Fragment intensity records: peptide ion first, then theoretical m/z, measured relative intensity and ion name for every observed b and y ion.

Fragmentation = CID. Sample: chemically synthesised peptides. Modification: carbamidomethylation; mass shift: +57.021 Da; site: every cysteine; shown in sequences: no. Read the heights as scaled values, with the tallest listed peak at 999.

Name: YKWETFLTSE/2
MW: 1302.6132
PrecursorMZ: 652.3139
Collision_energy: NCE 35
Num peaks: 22
235.092 369 y2
292.166 194 b2
336.140 313 y3
354.671 1 b5 2+
428.205 3 b6 2+
449.224 412 y4
478.245 88 b3
484.747 14 b7 2+
535.271 47 b8 2+
570.782 11 y9 2+
578.787 149 b9 2+
596.293 430 y5
607.287 505 b4
697.340 482 y6
708.335 420 b5
826.383 64 y7
855.404 791 b6
968.488 999 b7
1012.462 519 y8
1069.535 824 b8
1140.557 20 y9
1156.567 225 b9

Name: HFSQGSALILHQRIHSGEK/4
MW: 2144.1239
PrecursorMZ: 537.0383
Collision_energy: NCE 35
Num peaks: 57
167.092 7 y3 2+
186.427 21 y5 3+
224.122 8 y6 3+
250.616 21 b4 2+
276.155 20 y2
276.156 20 y7 3+
279.127 14 b5 2+
279.138 14 y5 2+
285.135 113 b2
322.643 20 b6 2+
333.177 11 y3
358.162 53 b7 2+
372.167 61 b3
402.223 89 y10 3+
413.730 60 y7 2+
414.704 75 b8 2+
420.209 62 y4
439.918 131 y11 3+
471.246 86 b9 2+
477.612 375 y12 3+
477.759 375 y8 2+
492.600 93 b13 3+
500.225 64 b4
501.291 249 y13 3+
527.788 999 b10 2+
546.289 223 y9 2+
549.309 40 y15 3+
557.247 71 b5
557.268 71 y5
575.981 70 b15 3+
591.995 15 y16 3+
596.317 77 b11 2+
602.831 687 y10 2+
604.992 42 b16 3+
621.006 160 y17 3+
623.999 57 b17 3+
644.279 88 b6
659.373 766 y11 2+
660.346 189 b12 2+
667.013 311 b18 3+
670.029 192 y18 3+
670.352 192 y6
715.316 416 b7
715.915 416 y12 2+
738.397 10 b13 2+
751.434 215 y13 2+
794.939 61 b14 2+
794.950 61 y14 2+
823.460 179 y15 2+
826.453 14 y7
828.400 177 b8
863.468 27 b15 2+
887.490 25 y16 2+
941.484 37 b9
954.512 5 y8
1004.540 3 y18 2+
1054.568 16 b10

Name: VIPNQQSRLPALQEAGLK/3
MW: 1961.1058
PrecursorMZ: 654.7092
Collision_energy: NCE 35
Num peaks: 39
213.160 42 b2
259.153 3 y5 2+
260.197 3 y2
310.213 2 b3
317.218 3 y3
388.255 8 y4
415.243 1 y8 2+
424.255 2 b4
462.257 14 b8 2+
463.769 25 y9 2+
517.298 9 y5
518.799 48 b9 2+
520.311 4 y10 2+
552.314 6 b5
567.325 12 b10 2+
598.362 14 y11 2+
602.844 33 b11 2+
645.357 122 y6
659.385 3 b12 2+
680.373 6 b6
705.907 5 y13 2+
723.415 12 b13 2+
758.441 11 y7
767.405 4 b7
823.455 10 b15 2+
826.958 9 y15 2+
829.478 10 y8
851.965 7 b16 2+
875.484 999 y16 2+
908.507 21 b17 2+
923.506 5 b8
926.531 40 y9
1036.590 15 b9
1039.615 4 y10
1133.643 4 b10
1195.716 1 y11
1204.680 1 b11
1282.748 1 y12
1317.764 1 b12

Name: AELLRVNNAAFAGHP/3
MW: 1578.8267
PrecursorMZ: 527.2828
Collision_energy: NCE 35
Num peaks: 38
191.098 8 y4 2+
201.087 126 b2
253.130 15 y2
264.632 75 y5 2+
292.182 3 b5 2+
300.150 31 y6 2+
310.151 108 y3
314.171 49 b3
335.669 8 y7 2+
341.716 12 b6 2+
381.188 220 y4
392.690 16 y8 2+
398.737 53 b7 2+
427.255 51 b4
449.712 26 y9 2+
455.759 212 b8 2+
491.277 683 b9 2+
499.246 61 y10 2+
528.257 2 y5
577.297 159 y11 2+
583.356 60 b5
599.294 731 y6
600.330 432 b11 2+
633.839 180 y12 2+
635.849 147 b12 2+
664.359 7 b13 2+
670.331 65 y7
682.425 87 b6
690.381 999 y13 2+
732.889 117 b14 2+
754.902 10 y14 2+
784.374 28 y8
796.468 29 b7
898.417 2 y9
910.510 17 b8
981.548 21 b9
997.485 1 y10
1052.585 39 b10

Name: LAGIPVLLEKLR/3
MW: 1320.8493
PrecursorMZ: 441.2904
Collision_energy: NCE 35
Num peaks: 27
175.119 1 y1
185.128 75 b2
208.653 1 y3 2+
242.150 19 b3
273.174 1 y4 2+
288.203 3 y2
355.234 44 b4
386.258 2 y6 2+
416.298 3 y3
435.792 1 y7 2+
452.287 1 b5
484.319 273 y8 2+
517.834 1 b10 2+
540.861 14 y9 2+
545.341 3 y4
551.355 1 b6
569.371 999 y10 2+
574.376 1 b11 2+
604.890 146 y11 2+
658.425 3 y5
664.439 2 b7
771.509 3 y6
777.523 1 b8
870.577 1 y7
906.566 1 b9
967.630 2 y8
1034.661 1 b10

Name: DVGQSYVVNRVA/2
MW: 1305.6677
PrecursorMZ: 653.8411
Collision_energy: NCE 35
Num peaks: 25
189.123 9 y2
215.103 31 b2
272.124 8 b3
329.206 1 y6 2+
345.224 47 y3
400.183 48 b4
454.253 5 y8 2+
459.267 205 y4
487.215 57 b5
518.283 21 y9 2+
546.793 160 y10 2+
558.336 247 y5
559.783 590 b10 2+
609.317 999 b11 2+
657.404 6 y6
749.346 129 b7
820.468 124 y7
848.415 125 b8
907.500 182 y8
962.458 31 b9
1035.558 8 y9
1092.580 44 y10
1118.559 117 b10
1191.648 1 y11
1217.627 1 b11

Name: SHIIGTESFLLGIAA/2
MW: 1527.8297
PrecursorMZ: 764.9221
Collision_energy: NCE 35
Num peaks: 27
331.198 28 y4
338.182 34 b3
413.209 20 b8 2+
444.282 29 y5
451.266 40 b4
508.288 33 b5
543.285 26 b10 2+
557.366 35 y6
599.827 65 b11 2+
609.336 108 b6
628.338 312 b12 2+
684.880 457 b13 2+
704.434 47 y7
720.398 999 b14 2+
721.406 469 y14 2+
738.378 138 b7
791.466 2 y8
825.410 18 b8
920.509 23 y9
972.479 64 b9
1021.556 4 y10
1078.578 26 y11
1085.563 52 b10
1198.647 68 b11
1255.668 101 b12
1304.746 2 y13
1368.752 19 b13

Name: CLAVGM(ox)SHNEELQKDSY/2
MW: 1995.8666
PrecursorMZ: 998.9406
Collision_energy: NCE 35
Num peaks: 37
345.159 257 b3
384.140 12 y3
444.228 96 b4
493.713 20 b9 2+
501.249 22 b5
506.235 18 y8 2+
512.235 362 y4
558.234 11 b10 2+
563.257 6 y9 2+
622.755 122 b11 2+
640.294 163 y5
675.302 9 y11 2+
679.297 68 b12 2+
735.316 61 b7
743.327 131 b13 2+
748.820 27 y12 2+
753.378 191 y6
777.330 152 y13 2+
807.374 74 b14 2+
826.865 160 y14 2+
862.383 393 y15 2+
864.888 999 b15 2+
872.375 157 b8
882.420 160 y7
986.418 63 b9
1011.463 28 y8
1115.461 169 b10
1125.506 200 y9
1244.503 294 b11
1262.565 98 y10
1349.597 131 y11
1357.588 379 b12
1485.646 461 b13
1496.632 57 y12
1553.654 325 y13
1652.722 75 y14
1723.759 47 y15

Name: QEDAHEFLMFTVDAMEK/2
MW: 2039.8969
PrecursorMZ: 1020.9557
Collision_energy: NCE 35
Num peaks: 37
373.135 37 b3
407.196 98 y3
444.173 14 b4
478.233 571 y4
536.246 151 y9 2+
581.231 47 b5
593.260 176 y5
666.322 32 y11 2+
675.295 78 b11 2+
692.328 123 y6
710.274 97 b6
724.829 106 b12 2+
782.343 92 b13 2+
793.376 394 y7
817.861 181 b14 2+
834.892 255 y14 2+
857.342 105 b7
883.382 118 b15 2+
892.405 382 y15 2+
940.444 617 y8
947.903 274 b16 2+
956.926 999 y16 2+
970.427 330 b8
1071.485 517 y9
1101.467 179 b9
1184.569 491 y10
1248.535 295 b10
1331.637 920 y11
1349.583 80 b11
1448.651 42 b12
1460.680 371 y12
1563.678 71 b13
1597.739 185 y13
1634.716 67 b14
1668.776 209 y14
1894.799 43 b16
1912.846 29 y16

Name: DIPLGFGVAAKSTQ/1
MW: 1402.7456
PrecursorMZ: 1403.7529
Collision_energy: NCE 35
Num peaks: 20
439.255 2 b4
463.251 48 y4
496.277 5 b5
534.288 71 y5
605.325 107 y6
643.345 17 b6
700.366 17 b7
704.394 22 y7
761.415 96 y8
799.435 68 b8
870.472 104 b9
908.484 52 y9
941.509 212 b10
965.505 190 y10
1069.604 51 b11
1078.589 23 y11
1156.636 291 b12
1175.642 999 y12
1257.684 194 b13
1288.726 498 y13

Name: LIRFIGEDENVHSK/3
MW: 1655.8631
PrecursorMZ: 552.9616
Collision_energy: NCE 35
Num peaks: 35
186.106 8 y3 2+
227.175 32 b2
234.145 10 y2
265.676 3 b4 2+
292.661 48 y5 2+
322.218 2 b5 2+
350.729 10 b6 2+
357.182 39 y6 2+
371.204 11 y3
383.277 12 b3
414.696 22 y7 2+
415.250 21 b7 2+
472.764 999 b8 2+
479.217 32 y8 2+
507.728 35 y9 2+
530.345 68 b4
537.285 417 b9 2+
564.270 14 y10 2+
584.315 282 y5
594.306 611 b10 2+
637.804 15 y11 2+
643.429 35 b5
643.841 35 b11 2+
712.370 14 b12 2+
713.358 256 y6
715.855 60 y12 2+
755.886 44 b13 2+
772.397 16 y13 2+
828.385 12 y7
829.493 12 b7
944.520 57 b8
957.427 7 y8
1073.563 62 b9
1187.605 4 b10
1274.601 2 y11

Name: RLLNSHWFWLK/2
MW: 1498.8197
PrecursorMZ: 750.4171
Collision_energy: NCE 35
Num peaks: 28
260.197 76 y2
270.192 20 b2
361.209 75 b6 2+
383.277 24 b3
390.216 18 y5 2+
446.276 178 y3
454.248 231 b7 2+
497.319 48 b4
502.261 28 y7 2+
527.783 351 b8 2+
559.283 12 y8 2+
584.352 116 b5
593.345 206 y4
615.825 270 y9 2+
620.822 999 b9 2+
672.367 82 y10 2+
677.364 935 b10 2+
721.410 365 b6
779.424 130 y5
907.490 257 b7
916.483 26 y6
1003.515 38 y7
1054.558 400 b8
1117.558 20 y8
1230.642 39 y9
1240.637 271 b9
1343.726 33 y10
1353.721 102 b10

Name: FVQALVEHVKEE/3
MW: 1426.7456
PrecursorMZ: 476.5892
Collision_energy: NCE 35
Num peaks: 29
148.060 2 y1
203.103 1 y3 2+
247.144 97 b2
277.103 6 y2
321.166 7 y5 2+
375.203 31 b3
385.688 5 y6 2+
405.198 14 y3
435.222 24 y7 2+
446.240 8 b4
462.751 6 b8 2+
491.764 36 y8 2+
504.266 8 y4
512.285 1 b9 2+
559.324 7 b5
576.332 3 b10 2+
591.312 999 y10 2+
640.846 54 y11 2+
640.854 54 b11 2+
641.325 56 y5
658.392 4 b6
770.368 9 y6
787.435 1 b7
869.436 6 y7
924.494 1 b8
982.520 4 y8
1023.562 1 b9
1053.557 1 y9
1151.657 1 b10

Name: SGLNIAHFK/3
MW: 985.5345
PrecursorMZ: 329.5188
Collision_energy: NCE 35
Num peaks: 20
145.061 164 b2
147.113 13 y1
216.124 22 y3 2+
251.642 54 y4 2+
258.145 52 b3
294.181 48 y2
308.184 49 y5 2+
347.188 10 b7 2+
365.206 385 y6 2+
372.188 37 b4
420.722 6 b8 2+
421.748 999 y7 2+
431.240 123 y3
450.259 979 y8 2+
485.272 67 b5
502.277 109 y4
556.309 2 b6
615.361 40 y5
693.368 1 b7
729.404 5 y6